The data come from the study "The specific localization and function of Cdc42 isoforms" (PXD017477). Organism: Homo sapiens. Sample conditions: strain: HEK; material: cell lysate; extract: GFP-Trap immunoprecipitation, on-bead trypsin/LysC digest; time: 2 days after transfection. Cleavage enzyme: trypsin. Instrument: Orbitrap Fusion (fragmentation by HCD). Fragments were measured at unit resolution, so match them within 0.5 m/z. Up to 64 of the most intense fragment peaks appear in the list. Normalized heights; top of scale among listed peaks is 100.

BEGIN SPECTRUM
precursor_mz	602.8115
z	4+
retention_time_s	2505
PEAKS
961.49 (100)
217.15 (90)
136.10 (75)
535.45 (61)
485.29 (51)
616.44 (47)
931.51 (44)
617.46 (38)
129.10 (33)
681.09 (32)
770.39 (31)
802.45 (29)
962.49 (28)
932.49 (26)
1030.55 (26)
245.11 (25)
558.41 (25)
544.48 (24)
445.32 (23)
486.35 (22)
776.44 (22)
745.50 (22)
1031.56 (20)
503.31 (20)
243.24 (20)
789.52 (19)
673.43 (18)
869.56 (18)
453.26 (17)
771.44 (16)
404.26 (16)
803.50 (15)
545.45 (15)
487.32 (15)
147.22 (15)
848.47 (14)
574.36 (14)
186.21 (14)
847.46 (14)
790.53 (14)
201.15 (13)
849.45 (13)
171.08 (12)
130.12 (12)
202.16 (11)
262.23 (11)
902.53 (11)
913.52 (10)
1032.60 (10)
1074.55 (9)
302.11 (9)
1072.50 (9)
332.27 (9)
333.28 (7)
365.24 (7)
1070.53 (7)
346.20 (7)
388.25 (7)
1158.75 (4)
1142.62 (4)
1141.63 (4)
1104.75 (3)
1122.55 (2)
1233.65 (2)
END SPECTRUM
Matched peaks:
147.22	y1 +K
388.25	y3 +KL
445.32	y4 +G
558.41	y5 +I
673.43	y6 +D
802.45	y7 +E
931.51	y8 +E
1030.55	y9 +V
1158.75	y10 +Q
544.48	b10++
129.10	y1-H2O
243.24	y2-NH3
913.52	y8-H2O
1141.63	y10-NH3
453.26	b4-NH3
770.39	b7-NH3
1070.53	b10-NH3
1233.65	b11-NH3
681.09	b12-H2O++
1122.55	b20-H2O++
535.45	b10-H2O++ or y14-H2O+++
136.10	immonium Y
771.44	b7-NH3 iso1
803.50	y7 iso1
932.49	y8 iso1
1031.56	y9 iso1
Match: QQGRYPGVSNYQVEEDIGKLK - 99%
Modifications: none | Elemental formula: C105H166N30O35 | Calculated mass: 2407.2132 Da | Precursor error: +1.5 ppm | Explained intensity: 43% | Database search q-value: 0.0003 | Taxon: Homo sapiens | Observed mass: 2407.217 Da